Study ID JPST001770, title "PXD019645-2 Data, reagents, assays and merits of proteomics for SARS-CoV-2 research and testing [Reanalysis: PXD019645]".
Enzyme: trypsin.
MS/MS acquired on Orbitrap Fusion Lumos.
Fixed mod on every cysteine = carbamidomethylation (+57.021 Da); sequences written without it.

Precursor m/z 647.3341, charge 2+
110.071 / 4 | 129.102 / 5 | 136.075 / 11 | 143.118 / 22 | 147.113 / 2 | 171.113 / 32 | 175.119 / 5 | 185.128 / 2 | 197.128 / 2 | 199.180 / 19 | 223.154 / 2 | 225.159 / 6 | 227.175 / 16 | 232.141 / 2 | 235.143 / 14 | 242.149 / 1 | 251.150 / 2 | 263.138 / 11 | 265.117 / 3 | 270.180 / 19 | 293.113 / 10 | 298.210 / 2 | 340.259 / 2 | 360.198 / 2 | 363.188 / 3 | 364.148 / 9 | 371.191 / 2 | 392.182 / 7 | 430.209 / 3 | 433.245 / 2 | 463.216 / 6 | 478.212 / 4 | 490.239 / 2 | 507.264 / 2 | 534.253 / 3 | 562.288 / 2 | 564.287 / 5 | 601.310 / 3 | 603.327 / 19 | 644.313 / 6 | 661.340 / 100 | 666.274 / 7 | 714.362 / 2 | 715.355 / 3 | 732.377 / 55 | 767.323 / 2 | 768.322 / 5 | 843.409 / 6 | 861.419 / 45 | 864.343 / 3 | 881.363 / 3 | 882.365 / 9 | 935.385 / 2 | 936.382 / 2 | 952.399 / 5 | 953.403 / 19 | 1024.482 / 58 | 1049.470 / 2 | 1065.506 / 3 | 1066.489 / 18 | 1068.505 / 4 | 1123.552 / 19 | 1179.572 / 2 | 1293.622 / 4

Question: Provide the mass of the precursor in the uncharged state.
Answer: Mass (neutral) 1292.654 Da, computed as (m/z − 1.00728) × 2.

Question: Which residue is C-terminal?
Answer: R = arginine.

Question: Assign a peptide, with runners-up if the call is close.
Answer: AVVYEAPGFQGR
Chance of being right: 99%

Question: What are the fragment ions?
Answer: imm. Y = 136.08, a2 = 143.12, b2 = 171.11, y1 = 175.12, y2 = 232.14, internal-VY-CO = 235.14, internal-VY = 263.14, internal-YE-CO = 265.12, b3 = 270.18, internal-YE = 293.11, y3 = 360.20, internal-YEA = 364.15, internal-VYE = 392.18, internal-PGFQ = 430.21, b4 = 433.25, internal-VYEA = 463.22, y4-NH3 = 490.24, y4 = 507.26, b5 = 562.29, y5 = 564.29, y6-NH3 = 644.31, y6 = 661.34, y7-NH3 = 715.36, y7 = 732.38, y8-H2O = 843.41, y8 = 861.42, y9 = 1024.48, y10 = 1123.55

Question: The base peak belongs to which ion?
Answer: m/z 661.340 is assigned as y6, that is, the last 6 residues (PGFQGR), charge 1+.